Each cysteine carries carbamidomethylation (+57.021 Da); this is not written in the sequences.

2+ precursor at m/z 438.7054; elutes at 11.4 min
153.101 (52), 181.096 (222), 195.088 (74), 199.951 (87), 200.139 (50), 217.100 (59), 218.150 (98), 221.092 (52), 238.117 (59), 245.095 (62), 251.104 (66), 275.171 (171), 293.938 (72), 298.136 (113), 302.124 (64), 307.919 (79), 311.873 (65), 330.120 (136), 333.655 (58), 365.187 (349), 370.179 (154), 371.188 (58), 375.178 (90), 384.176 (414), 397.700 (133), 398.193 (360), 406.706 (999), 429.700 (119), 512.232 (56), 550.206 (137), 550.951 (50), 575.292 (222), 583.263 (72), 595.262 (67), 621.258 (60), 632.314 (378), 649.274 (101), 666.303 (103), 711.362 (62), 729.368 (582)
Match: M[Oxidation]PGHYGAK
Certainty: almost certain, 99%
Close rivals: -
Modifications: oxidation on M1 | Explained intensity: 60% | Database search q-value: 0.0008 | Order not fixed by the main ion series: H4-Y5, A7-K8
Assignments:
- 218.150: y2
- 275.171: y3
- 575.292: y5
- 632.314: y6
- 729.368: y7
- 365.187: y7++
- 245.095: b2
- 200.139: y2-H2O
- 181.096: b2-CH4SO
- 238.117: b3-CH4SO
- 375.178: b4-CH4SO
- 595.262: b6-CH4SO
- 666.303: b7-CH4SO
- 217.100: a2
- 406.706: parent-CH4SO++
- 429.700: parent-H2O++
- 583.263: internal PGHYGA

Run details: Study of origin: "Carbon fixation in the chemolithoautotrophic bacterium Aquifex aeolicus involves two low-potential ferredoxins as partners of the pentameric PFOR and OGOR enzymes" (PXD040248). In terms of species, the sample is from Aquifex aeolicus. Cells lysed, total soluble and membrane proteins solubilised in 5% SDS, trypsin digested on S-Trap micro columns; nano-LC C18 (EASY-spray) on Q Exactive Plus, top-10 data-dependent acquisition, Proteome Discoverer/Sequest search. The sample: strain: VF5; material: cells; medium: SME mineral medium with thiosulfate under H2/CO2; time: late exponential phase; extract: total protein extract (5% SDS), S-Trap digestion. Enzyme: trypsin. Fragmented by HCD.